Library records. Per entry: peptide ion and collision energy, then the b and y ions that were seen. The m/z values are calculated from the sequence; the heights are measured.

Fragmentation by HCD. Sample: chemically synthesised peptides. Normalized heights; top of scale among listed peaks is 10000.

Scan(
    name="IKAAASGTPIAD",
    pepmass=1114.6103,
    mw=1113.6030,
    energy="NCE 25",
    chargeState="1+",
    ms2={415.219: (1920, "y4"), 542.330: (914, "b6"), 660.320: (507, "y7"), 700.399: (10000, "b8"), 731.357: (878, "y8"), 873.431: (551, "y10"), 910.536: (4207, "b10"), 981.573: (3188, "b11")}
)

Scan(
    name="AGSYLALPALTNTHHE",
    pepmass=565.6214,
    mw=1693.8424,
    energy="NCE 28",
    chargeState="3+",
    ms2={129.066: (565, "b2"), 148.060: (229, "y1"), 216.098: (717, "b3"), 262.117: (61, "y4^2"), 285.119: (329, "y2"), 319.138: (29, "y5^2"), 369.662: (259, "y6^2"), 379.161: (343, "b4"), 422.178: (202, "y3"), 426.204: (305, "y7^2"), 461.723: (105, "y8^2"), 492.245: (524, "b5"), 510.249: (10000, "y9^2"), 523.226: (219, "y4"), 563.282: (255, "b6"), 566.791: (2144, "y10^2"), 602.309: (1836, "y11^2"), 637.269: (502, "y5"), 658.852: (1382, "y12^2"), 676.366: (145, "b7"), 738.317: (1111, "y6"), 740.383: (205, "y13^2"), 773.419: (29, "b8"), 783.899: (100, "y14^2"), 812.410: (117, "y15^2"), 844.456: (78, "b9"), 851.401: (553, "y7"), 922.438: (392, "y8"), 1019.490: (2727, "y9"), 1132.575: (146, "y10"), 1203.612: (118, "y11")}
)

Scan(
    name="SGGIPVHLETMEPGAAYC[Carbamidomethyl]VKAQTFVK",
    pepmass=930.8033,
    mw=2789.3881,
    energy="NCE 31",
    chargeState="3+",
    ms2={145.061: (452, "b2"), 147.113: (4727, "y1"), 197.128: (419, "y3^2"), 202.082: (2520, "b3"), 246.181: (2428, "y2"), 315.166: (2423, "b4"), 393.250: (815, "y3"), 412.219: (928, "b5"), 494.297: (1511, "y4"), 511.287: (1075, "b6"), 540.797: (2092, "y9^2"), 622.329: (3137, "y10^2"), 626.306: (1143, "b12^2"), 648.346: (1841, "b7"), 657.847: (1451, "y11^2"), 674.832: (691, "b13^2"), 693.393: (4634, "y6"), 703.343: (1656, "b14^2"), 738.861: (1545, "b15^2"), 761.430: (2418, "b8"), 770.403: (10000, "y14^2"), 774.380: (721, "b16^2"), 821.488: (3550, "y7"), 890.473: (2101, "b9"), 900.445: (764, "y16^2"), 920.556: (2949, "y8"), 950.968: (834, "y17^2"), 991.521: (2136, "b10"), 1015.490: (1613, "y18^2"), 1072.032: (1307, "y19^2"), 1080.587: (3215, "y9"), 1122.561: (1919, "b11"), 1140.561: (1337, "y20^2"), 1238.622: (1194, "y22^2"), 1243.650: (2725, "y10"), 1251.604: (8696, "b12"), 1314.688: (2494, "y11"), 1442.746: (795, "y13"), 1476.715: (1061, "b15"), 1539.799: (3279, "y14"), 1547.752: (1121, "b16")}
)

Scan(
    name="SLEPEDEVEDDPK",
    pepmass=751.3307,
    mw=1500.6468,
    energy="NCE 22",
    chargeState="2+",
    ms2={147.113: (57, "y1"), 201.123: (4263, "b2"), 244.166: (1525, "y2"), 330.166: (3438, "b3"), 359.193: (270, "y3"), 427.219: (60, "b4"), 474.219: (290, "y4"), 538.225: (113, "y9^2"), 556.261: (91, "b5"), 586.751: (10000, "y10^2"), 603.262: (754, "y5"), 651.273: (2349, "y11^2"), 671.288: (70, "b6"), 702.330: (492, "y6"), 707.815: (42, "y12^2"), 800.331: (112, "b7"), 831.373: (307, "y7"), 899.399: (166, "b8"), 946.400: (400, "y8"), 1028.442: (60, "b9"), 1075.443: (264, "y9"), 1143.469: (72, "b10"), 1172.495: (7402, "y10"), 1258.496: (390, "b11"), 1301.538: (815, "y11")}
)

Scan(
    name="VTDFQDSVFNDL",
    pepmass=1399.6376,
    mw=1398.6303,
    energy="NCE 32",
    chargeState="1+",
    ms2={201.123: (2832, "b2"), 316.150: (10000, "b3"), 361.172: (1515, "y3"), 463.219: (4346, "b4"), 508.240: (1354, "y4"), 591.277: (5444, "b5"), 706.304: (4485, "b6"), 793.336: (6079, "b7"), 892.405: (2834, "b8")}
)

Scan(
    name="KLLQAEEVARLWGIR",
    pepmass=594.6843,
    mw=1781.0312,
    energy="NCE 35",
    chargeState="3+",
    ms2={175.119: (1245, "y1"), 242.186: (418, "b2"), 288.203: (138, "y2"), 345.224: (160, "y3"), 355.270: (287, "b3"), 436.267: (151, "y7^2"), 485.801: (522, "y8^2"), 531.304: (256, "y4"), 550.322: (775, "y9^2"), 569.833: (80, "b10^2"), 614.844: (748, "y10^2"), 644.388: (279, "y5"), 650.362: (2659, "y11^2"), 683.409: (80, "b6"), 714.391: (3542, "y12^2"), 770.933: (10000, "y13^2"), 804.467: (90, "b14^2"), 812.451: (124, "b7"), 827.475: (5747, "y14^2")}
)

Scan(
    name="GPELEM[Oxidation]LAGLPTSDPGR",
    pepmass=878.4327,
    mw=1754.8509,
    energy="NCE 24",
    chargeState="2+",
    ms2={284.124: (1602, "b3"), 329.193: (7168, "y3"), 673.286: (1361, "b6"), 729.353: (10000, "y7"), 786.370: (1812, "b7"), 842.437: (1853, "y8"), 857.407: (2073, "b8"), 899.458: (7070, "y9"), 914.429: (1281, "b9"), 970.495: (5410, "y10"), 1027.513: (3118, "b10"), 1083.579: (1787, "y11"), 1230.615: (1013, "y12"), 1359.657: (1204, "y13"), 1427.672: (1252, "b14")}
)

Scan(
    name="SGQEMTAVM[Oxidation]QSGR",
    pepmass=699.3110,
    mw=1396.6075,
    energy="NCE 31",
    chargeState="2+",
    ms2={145.061: (1248, "b2"), 175.119: (500, "y1"), 232.140: (938, "y2"), 273.119: (3291, "b3"), 319.172: (1512, "y3"), 402.162: (3401, "b4"), 447.231: (1853, "y4"), 498.734: (116, "y9^2"), 533.202: (1107, "b5"), 594.266: (4756, "y5"), 634.250: (562, "b6"), 693.335: (4255, "y6"), 705.287: (695, "b7"), 764.372: (5898, "y7"), 804.356: (437, "b8"), 865.420: (10000, "y8"), 996.460: (6147, "y9"), 1125.503: (3762, "y10")}
)

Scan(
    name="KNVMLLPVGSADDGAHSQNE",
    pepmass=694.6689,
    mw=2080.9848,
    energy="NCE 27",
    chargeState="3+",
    ms2={148.060: (2051, "y1"), 262.103: (1203, "y2"), 342.214: (352, "b3"), 350.215: (461, "b6^2"), 398.741: (2515, "b7^2"), 448.275: (378, "b8^2"), 473.254: (557, "b4"), 476.786: (420, "b9^2"), 477.194: (298, "y4"), 520.302: (323, "b10^2"), 565.721: (177, "y11^2"), 586.338: (2559, "b5"), 614.253: (497, "y5"), 692.292: (2247, "y14^2"), 699.422: (10000, "b6"), 742.311: (1046, "y7"), 748.834: (452, "y15^2"), 803.406: (379, "b16^2"), 846.922: (239, "b17^2"), 857.338: (886, "y8"), 895.543: (1290, "b8"), 910.952: (833, "b18^2"), 952.565: (629, "b9"), 967.973: (833, "b19^2"), 972.365: (2103, "y9"), 1039.597: (294, "b10"), 1043.402: (701, "y10"), 1130.434: (405, "y11"), 1187.456: (1523, "y12")}
)

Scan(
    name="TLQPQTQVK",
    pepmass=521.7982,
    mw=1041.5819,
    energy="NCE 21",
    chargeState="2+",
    ms2={147.113: (398, "y1"), 215.139: (3047, "b2"), 246.181: (203, "y2"), 343.198: (4182, "b3"), 350.703: (231, "y6^2"), 414.732: (3918, "y7^2"), 471.274: (306, "y8^2"), 475.287: (379, "y4"), 700.399: (10000, "y6"), 828.457: (2595, "y7")}
)

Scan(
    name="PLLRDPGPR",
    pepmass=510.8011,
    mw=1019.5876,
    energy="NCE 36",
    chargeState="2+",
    ms2={175.119: (635, "y1"), 211.144: (533, "b2"), 272.172: (290, "y2"), 324.228: (79, "b3"), 426.246: (10000, "y4"), 480.329: (598, "b4"), 595.356: (5967, "b5"), 749.430: (179, "b7")}
)

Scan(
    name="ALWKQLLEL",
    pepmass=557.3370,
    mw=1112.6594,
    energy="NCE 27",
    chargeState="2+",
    ms2={132.102: (6514, "y1"), 185.128: (3918, "b2"), 261.145: (2766, "y2"), 370.726: (1185, "b6^2"), 371.208: (591, "b3"), 374.229: (821, "y3"), 427.268: (734, "b7^2"), 465.276: (880, "y7^2"), 491.790: (792, "b8^2"), 499.303: (623, "b4"), 521.818: (441, "y8^2"), 615.371: (542, "y5"), 627.361: (2379, "b5"), 740.445: (10000, "b6"), 743.466: (3127, "y6"), 853.529: (9165, "b7"), 929.545: (6836, "y7"), 982.572: (5137, "b8")}
)